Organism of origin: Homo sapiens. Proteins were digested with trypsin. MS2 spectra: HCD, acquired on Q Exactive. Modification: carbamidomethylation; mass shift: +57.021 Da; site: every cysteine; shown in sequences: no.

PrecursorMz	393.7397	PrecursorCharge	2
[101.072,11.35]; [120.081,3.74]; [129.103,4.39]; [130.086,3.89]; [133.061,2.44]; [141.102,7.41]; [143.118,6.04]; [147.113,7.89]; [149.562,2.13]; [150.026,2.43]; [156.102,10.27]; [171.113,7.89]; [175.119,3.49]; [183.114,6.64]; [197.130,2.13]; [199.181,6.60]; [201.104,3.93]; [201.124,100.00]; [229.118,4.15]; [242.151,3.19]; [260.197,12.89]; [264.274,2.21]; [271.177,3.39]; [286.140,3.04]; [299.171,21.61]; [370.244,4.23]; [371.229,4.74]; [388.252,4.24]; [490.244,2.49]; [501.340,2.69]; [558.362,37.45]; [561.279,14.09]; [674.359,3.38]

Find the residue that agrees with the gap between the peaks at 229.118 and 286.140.
The spacing comes out at 57.022. That corresponds to glycine (G), residue mass 57.021.

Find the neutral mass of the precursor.
785.465 Da, the result of (m/z minus 1.00728) times 2.

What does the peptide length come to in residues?
The peptide is 7 residues long.

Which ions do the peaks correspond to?
m/z 101.072: Q immonium
m/z 129.103: y1-H2O
m/z 130.086: y1-NH3
m/z 143.118: int. IG-CO
m/z 147.113: y1
m/z 171.113: int. IG
m/z 201.124: a2
m/z 229.118: b2
m/z 242.151: int. LQ
m/z 260.197: y2
m/z 286.140: b3
m/z 299.171: int. GLQ
m/z 370.244: y3-H2O
m/z 371.229: y3-NH3
m/z 388.252: y3
m/z 501.340: y4
m/z 558.362: y5

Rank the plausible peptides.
{"DIGLQIK": "99%"}

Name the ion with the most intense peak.
At m/z 201.124 the ion is a2, which denotes the first 2 residues (DI), charge 1+, minus CO.

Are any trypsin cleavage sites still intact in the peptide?
Zero.